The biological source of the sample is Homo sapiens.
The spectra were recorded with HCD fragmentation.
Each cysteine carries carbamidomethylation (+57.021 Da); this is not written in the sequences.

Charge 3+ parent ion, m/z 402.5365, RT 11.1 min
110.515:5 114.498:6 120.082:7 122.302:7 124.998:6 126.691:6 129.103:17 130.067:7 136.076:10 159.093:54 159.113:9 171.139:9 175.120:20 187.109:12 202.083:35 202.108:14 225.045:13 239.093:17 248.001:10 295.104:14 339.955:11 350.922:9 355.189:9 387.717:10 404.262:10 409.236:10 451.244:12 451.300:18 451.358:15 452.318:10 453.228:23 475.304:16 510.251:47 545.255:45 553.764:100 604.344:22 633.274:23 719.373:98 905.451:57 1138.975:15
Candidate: VSNWDEATKR - 99%
PTMs: none
Elemental formula: C51H80N16O18
Monoisotopic mass: 1204.5836 Da
Matched intensity: 66%
Bond coverage: 8 of 9
From protein: Ribosomal L1 domain-containing protein 1 (RSL1D1, O76021)
Protein positions: 268-277
Species: Homo sapiens
Observed mass: 1204.588 Da
Order taken from the database: T8-K9
Peak labels: imm. W (159.093) | a2 (159.113) | y1 (175.120) | b2 (187.109) | int SN (202.083) | y3 (404.262) | y7^2 (453.228) | y4 (475.304) | y8^2 (510.251) | y9-NH3^2 (545.255) | y9^2 (553.764) | y5 (604.344) | y6 (719.373) | y7 (905.451)